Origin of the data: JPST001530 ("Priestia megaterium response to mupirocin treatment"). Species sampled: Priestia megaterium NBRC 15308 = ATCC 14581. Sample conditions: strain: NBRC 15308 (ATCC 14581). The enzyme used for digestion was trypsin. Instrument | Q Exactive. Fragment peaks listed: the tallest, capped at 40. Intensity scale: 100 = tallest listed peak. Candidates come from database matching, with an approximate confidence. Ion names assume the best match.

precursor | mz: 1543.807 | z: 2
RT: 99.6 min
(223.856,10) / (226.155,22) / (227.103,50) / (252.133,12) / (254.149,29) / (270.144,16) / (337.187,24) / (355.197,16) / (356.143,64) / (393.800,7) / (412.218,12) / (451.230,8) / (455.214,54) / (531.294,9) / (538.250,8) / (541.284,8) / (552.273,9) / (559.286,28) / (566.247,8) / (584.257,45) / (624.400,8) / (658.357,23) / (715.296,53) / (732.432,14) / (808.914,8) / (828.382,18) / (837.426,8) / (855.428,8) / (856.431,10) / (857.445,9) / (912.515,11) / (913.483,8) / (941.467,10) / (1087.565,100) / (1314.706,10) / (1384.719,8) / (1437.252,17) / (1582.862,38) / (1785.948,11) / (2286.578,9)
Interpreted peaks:
y6 732.432
y9 +PEE 1087.565
y14 1582.862
b5-H2O 451.230
b6-H2O 552.273
b9-H2O 855.428
b9-NH3 856.431
PTA-H2O internal 252.133
PGV internal 254.149
PTA internal 270.144
TPGV internal 355.197
PEE internal 356.143
PGVTG internal 412.218
PEEV internal 455.214
PGVTGF internal 559.286
PEEVE internal 584.257
PEEVEM internal 715.296
Suggested sequence: NTPGVTGFVGSAGSGSKPTALLPEEVEMILK (confidence 0.60) / other (confidence 0.40)
Precursor neutral mass: 3085.599 Da